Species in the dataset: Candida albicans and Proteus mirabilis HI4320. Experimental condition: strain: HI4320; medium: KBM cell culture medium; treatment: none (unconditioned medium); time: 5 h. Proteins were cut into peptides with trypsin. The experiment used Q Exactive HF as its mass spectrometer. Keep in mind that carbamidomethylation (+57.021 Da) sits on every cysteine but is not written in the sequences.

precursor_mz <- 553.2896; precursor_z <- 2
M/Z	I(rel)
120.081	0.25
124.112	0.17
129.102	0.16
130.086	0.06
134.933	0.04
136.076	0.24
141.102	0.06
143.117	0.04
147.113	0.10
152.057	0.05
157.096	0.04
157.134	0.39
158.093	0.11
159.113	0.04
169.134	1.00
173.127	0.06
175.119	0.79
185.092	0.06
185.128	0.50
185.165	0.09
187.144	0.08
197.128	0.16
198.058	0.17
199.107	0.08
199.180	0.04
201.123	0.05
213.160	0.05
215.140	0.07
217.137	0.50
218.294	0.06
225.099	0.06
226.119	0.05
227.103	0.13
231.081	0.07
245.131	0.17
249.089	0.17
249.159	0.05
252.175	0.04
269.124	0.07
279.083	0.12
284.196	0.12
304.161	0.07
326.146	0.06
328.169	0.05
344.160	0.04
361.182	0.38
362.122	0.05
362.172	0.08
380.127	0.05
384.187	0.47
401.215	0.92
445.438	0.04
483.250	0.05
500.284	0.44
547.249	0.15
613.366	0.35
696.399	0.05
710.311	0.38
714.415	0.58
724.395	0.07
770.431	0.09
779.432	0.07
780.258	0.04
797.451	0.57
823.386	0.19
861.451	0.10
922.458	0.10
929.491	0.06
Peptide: LMM[Oxidation]TLVPER
Match probability: 99%
Molecular formula: C47H84N12O14S2
Calculated monoisotopic mass: 1104.5671 Da
Share of listed intensity explained: 44%
Bonds covered: 7 of 8
Measured neutral mass: 1104.565 Da
Stretches of unproven order: L1-M2
Labelled peaks: 175.12: y(1), 304.16: y(2), 401.22: y(3), 500.28: y(4), 613.37: y(5), 714.42: y(6), 861.45: y(7), 245.13: b(2), 158.09: y(1)-NH3, 384.19: y(3)-NH3, 696.40: y(6)-H2O, 797.45: y(7)-CH4SO, 328.17: b(3)-CH4SO, 217.14: a(2), 362.17: M[Oxidation]TL internal